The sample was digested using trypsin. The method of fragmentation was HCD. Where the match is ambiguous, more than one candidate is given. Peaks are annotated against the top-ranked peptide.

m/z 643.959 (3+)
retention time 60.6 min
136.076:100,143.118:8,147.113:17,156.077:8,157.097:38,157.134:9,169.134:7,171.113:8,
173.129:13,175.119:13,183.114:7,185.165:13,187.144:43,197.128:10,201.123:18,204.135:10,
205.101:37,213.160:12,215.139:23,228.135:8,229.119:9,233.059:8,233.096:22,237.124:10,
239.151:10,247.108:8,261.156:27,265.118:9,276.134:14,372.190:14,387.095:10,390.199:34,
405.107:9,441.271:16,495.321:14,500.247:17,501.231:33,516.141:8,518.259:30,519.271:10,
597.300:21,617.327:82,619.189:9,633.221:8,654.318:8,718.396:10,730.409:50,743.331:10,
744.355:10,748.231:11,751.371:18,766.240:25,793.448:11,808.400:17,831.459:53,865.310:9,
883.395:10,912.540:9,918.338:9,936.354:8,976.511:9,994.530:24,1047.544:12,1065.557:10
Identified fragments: {"y1": 147.113, "y2": 204.135, "y3": 261.156, "y4": 390.199, "y5": 518.259, "y6": 617.327, "y7": 730.409, "y8": 831.459, "y9": 994.530, "y10": 1065.557, "b2": 233.096, "b7": 766.240, "b8": 865.310, "b9": 936.354, "y4-H2O": 372.190, "y5-H2O": 500.247, "y5-NH3": 501.231, "y9-H2O": 976.511, "y10-H2O": 1047.544, "b6-H2O": 619.189, "b7-H2O": 748.231, "b9-H2O": 918.338, "a2": 205.101, "VA-CO internal": 143.118, "VA internal": 171.113, "IV-CO internal": 185.165, "TI-CO internal": 187.144, "TI-H2O internal": 197.128, "EV-CO internal": 201.123, "IV internal": 213.160, "TI internal": 215.139, "VQ internal": 228.135, "EV internal": 229.119, "CE internal": 233.059, "YT-CO internal": 237.124, "YT-H2O internal": 247.108, "YT internal": 265.118, "EGDC internal": 405.107, "imm. Y": 136.076}
Ranking:
#1 TMEGDCEVAYTIVQEGGK | 0.99
Chemical formula: C80H128N20O31S2
Backbone bonds with an ion: 12 of 17